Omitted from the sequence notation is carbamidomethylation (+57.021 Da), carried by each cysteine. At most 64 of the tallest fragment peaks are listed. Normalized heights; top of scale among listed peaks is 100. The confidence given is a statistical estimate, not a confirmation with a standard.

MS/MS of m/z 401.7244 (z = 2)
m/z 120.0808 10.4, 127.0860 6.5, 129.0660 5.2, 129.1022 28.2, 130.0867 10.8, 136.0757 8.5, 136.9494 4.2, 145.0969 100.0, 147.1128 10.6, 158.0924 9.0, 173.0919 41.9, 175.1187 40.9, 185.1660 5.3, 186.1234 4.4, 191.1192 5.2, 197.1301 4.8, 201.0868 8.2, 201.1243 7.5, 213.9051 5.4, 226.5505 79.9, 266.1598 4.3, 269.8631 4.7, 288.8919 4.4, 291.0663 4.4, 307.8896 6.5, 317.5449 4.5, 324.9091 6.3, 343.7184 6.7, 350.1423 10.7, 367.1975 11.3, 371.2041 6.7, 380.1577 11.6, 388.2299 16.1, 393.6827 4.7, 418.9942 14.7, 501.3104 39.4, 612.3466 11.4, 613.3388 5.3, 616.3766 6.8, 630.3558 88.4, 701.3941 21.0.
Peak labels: 175.1187: y1; 388.2299: y3; 501.3104: y4; 630.3558: y5; 701.3941: y6; 173.0919: b2; 158.0924: y1-NH3; 371.2041: y3-NH3; 612.3466: y5-H2O; 145.0969: a2; 201.0868: int AE
Proposed peptide: TAELNVR
Reliability: 0.98
Formula: C33H59N11O12
Explained intensity: 56%
Cleavages seen: 5 of 6
Measured neutral mass: 801.434 Da

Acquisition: Taxon: Fomitopsis pinicola. Cleaved with trypsin. Instrument used: Orbitrap Exploris 480.